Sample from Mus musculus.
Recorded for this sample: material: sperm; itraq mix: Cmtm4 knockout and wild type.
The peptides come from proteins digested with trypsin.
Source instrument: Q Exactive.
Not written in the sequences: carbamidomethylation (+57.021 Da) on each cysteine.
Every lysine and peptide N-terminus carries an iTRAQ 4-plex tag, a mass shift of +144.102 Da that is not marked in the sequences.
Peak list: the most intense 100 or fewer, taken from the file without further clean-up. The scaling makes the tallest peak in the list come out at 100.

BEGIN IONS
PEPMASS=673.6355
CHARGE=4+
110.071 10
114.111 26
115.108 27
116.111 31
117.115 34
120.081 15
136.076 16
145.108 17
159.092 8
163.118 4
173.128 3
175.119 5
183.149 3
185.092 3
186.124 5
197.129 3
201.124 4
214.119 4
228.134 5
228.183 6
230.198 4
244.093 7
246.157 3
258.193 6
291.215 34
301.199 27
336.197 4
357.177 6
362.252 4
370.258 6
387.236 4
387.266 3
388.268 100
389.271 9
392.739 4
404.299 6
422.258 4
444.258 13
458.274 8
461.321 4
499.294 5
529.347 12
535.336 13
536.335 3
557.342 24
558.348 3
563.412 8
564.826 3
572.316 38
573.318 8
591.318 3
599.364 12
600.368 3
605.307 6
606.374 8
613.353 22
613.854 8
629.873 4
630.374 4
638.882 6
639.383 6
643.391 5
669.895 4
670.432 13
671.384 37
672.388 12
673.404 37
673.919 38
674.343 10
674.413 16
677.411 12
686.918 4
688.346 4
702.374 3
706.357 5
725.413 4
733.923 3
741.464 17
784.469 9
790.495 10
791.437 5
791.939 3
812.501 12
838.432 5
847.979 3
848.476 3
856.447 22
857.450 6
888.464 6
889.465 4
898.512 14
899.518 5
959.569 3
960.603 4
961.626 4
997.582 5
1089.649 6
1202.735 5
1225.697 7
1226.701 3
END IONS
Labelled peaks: 291.215 y1, 388.268 y2, 599.364 y4, 856.447 y6, 564.826 y7 2+, 613.353 y8 2+, 669.895 y9 2+, 733.923 y10 2+, 791.437 y11 2+, 847.979 y12 2+, 458.274 b3, 572.316 b4, 671.384 b5, 784.469 b6, 898.512 b7, 997.582 b8, 1225.697 b10, 370.258 y2-H2O, 186.124 y2-NH3 2+, 725.413 y10-NH3 2+, 246.157 a1, 643.391 a5, 214.119 int. NV, 228.134 int. LN, 244.093 int. DQ, 357.177 int. IDQ, 838.432 int. PKPCPN, 145.108 intact tag, 114.111 tag reporter, 115.108 tag reporter, 116.111 tag reporter, 117.115 tag reporter, 389.271 y2 isotope, 573.318 b4 isotope, 600.368 y4 isotope, 613.854 y8 2+ isotope, 672.388 b5 isotope, 791.939 y11 2+ isotope, 848.476 y12 2+ isotope, 857.450 y6 isotope, 899.518 b7 isotope, 1226.701 b10 isotope
Likeliest peptide: EALNVINVIDQLPKPCPNPK
Confidence: very high
Mods: only the fixed ones
Backbone bonds with an ion: 15 of 19
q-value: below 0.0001
Order not shown by the fragments: E1-L3, P15-C16, P17-N18